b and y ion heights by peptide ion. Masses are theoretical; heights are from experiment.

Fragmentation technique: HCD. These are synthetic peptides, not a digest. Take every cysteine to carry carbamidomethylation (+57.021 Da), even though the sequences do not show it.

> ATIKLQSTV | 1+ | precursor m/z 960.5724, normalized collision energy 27
173.0921 1 b2
286.1761 5 b3
414.2711 28 b4
434.2245 3 y4
527.3552 100 b5
547.3086 7 y5
655.4138 86 b6
675.4036 40 y6
742.4457 46 b7
788.4876 12 y7
843.4935 47 b8
889.5353 3 y8

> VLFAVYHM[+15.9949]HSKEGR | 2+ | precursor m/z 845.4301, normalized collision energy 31
175.1190 11 y1
213.1598 67 b2
232.1404 56 y2
360.2282 56 b3
361.1830 22 y3
431.2653 89 b4
489.2780 11 y4
499.2353 22 y8²⁺
530.3337 33 b5
576.3100 44 y5
580.7669 44 y9²⁺
630.3011 33 y10²⁺
665.8197 33 y11²⁺
693.3970 11 b6
713.3689 67 y6
739.3539 100 y12²⁺
795.8959 33 y13²⁺
830.4559 33 b7
860.4043 44 y7
997.4632 78 y8
1160.5266 78 y9
1259.5950 22 y10
1330.6321 22 y11
1477.7004 11 y12

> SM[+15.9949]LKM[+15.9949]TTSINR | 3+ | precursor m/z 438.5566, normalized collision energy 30
175.1190 11 y1
235.0747 18 b2
289.1619 19 y2
348.1588 6 b3
402.2459 26 y3
476.2537 7 b4
483.7555 6 y8²⁺
489.2780 100 y4
540.2975 9 y9²⁺
590.3256 20 y5
623.2891 2 b5
691.3734 11 y6
838.4088 6 y7

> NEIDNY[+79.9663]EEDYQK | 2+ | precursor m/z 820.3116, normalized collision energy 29
147.1128 10 y1
244.0928 100 b2
275.1714 5 y2
357.1768 30 b3
438.2347 23 y3
553.2617 18 y4
584.7134 4 y8²⁺
642.2268 4 y9²⁺
682.3043 16 y5
698.7689 16 y10²⁺
811.3469 41 y6
1054.3765 26 y7
1168.4194 34 y8
1283.4464 99 y9
1396.5304 40 y10

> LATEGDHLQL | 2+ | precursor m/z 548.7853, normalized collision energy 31
132.1019 11 y1
185.1284 67 b2
260.1605 10 y2
286.1761 10 b3
456.7247 5 y8²⁺
483.2380 19 b9²⁺
510.3035 10 y4
682.3519 40 y6
724.3260 17 b7
811.3945 33 y7
912.4421 100 y8
965.4687 14 b9
983.4792 41 y9

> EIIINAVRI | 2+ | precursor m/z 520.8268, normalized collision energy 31
132.1019 4 y1
243.1339 36 b2
288.2030 6 y2
343.2214 2 y6²⁺
356.2180 9 b3
387.2714 8 y3
399.7634 1 y7²⁺
458.3085 19 y4
572.3515 100 y5
685.4355 85 y6
798.5196 67 y7

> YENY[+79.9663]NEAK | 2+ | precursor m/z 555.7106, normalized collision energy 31
147.1128 21 y1
218.1499 11 y2
293.1132 34 b2
461.2354 9 y4
474.1790 10 y7²⁺
704.2651 11 y5
818.3080 100 y6
947.3506 14 y7

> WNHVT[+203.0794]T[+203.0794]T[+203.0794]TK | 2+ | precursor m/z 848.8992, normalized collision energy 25
301.1295 17 b2
438.1884 100 b3
537.2568 88 b4
698.8381 54 y7²⁺
1160.5416 28 y5
1259.6101 18 y6

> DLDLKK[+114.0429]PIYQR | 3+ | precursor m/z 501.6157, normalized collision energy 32
175.1190 6 y1
229.1183 17 b2
303.1775 5 y2
338.6925 7 y5²⁺
344.1452 13 b3
457.2293 1 b4
459.7614 6 y6²⁺
466.2408 37 y3
523.8089 23 y7²⁺
579.3250 11 y4
580.3510 20 y8²⁺
637.8644 48 y9²⁺
676.3777 100 y5
827.4622 3 b6
918.5156 22 y6
1046.6106 3 y7

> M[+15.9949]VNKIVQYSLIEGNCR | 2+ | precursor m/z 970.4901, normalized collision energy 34
175.1190 23 y1
247.1111 21 b2
361.1540 16 b3
489.2490 9 b4
506.2140 28 y4
602.3331 7 b5
635.2566 9 y5
748.3406 16 y6
847.4382 9 y14²⁺
861.4247 9 y7
948.4567 40 y8
1111.5200 33 y9
1239.5786 58 y10
1338.6471 100 y11
1451.7311 35 y12

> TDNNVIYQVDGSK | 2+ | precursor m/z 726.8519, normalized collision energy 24
147.1128 2 y1
217.0819 8 b2
234.1448 1 y2
291.1663 9 y3
331.1248 5 b3
406.1932 12 y4
445.1678 20 b4
505.2617 10 y5
544.2361 43 b5
618.8146 4 y11²⁺
633.3203 16 y6
657.3203 10 b6
796.3835 68 y7
820.3835 3 b7
909.4677 100 y8
948.4421 1 b8
1008.5360 16 y9
1047.5105 1 b9
1122.5790 8 y10
1236.6219 4 y11

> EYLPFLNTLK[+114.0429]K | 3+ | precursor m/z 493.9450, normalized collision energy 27
147.1128 4 y1
293.1132 13 b2
359.2163 4 y5²⁺
389.2507 8 y2
406.1973 4 b3
415.7584 2 y6²⁺
489.2926 3 y7²⁺
502.3347 7 y3
537.8190 100 y8²⁺
594.3610 12 y9²⁺
603.3824 10 y4
650.3184 5 b5
717.4254 19 y5
763.4025 2 b6
830.5094 14 y6
977.5778 6 y7

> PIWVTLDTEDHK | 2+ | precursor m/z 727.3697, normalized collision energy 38
147.1128 21 y1
211.1441 100 b2
284.1717 75 y2
397.2234 52 b3
399.1987 19 y3
496.2918 14 b4
528.2413 5 y4
629.2889 32 y5
744.3159 20 y6
857.4000 20 y7
958.4476 58 y8
1057.5160 26 y9
1243.5953 25 y10

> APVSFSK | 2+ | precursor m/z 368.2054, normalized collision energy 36
147.1128 34 y1
169.0972 22 b2
234.1448 100 y2
284.1605 20 y5²⁺
332.6869 9 y6²⁺
381.2133 30 y3
468.2453 69 y4
567.3137 38 y5
664.3665 5 y6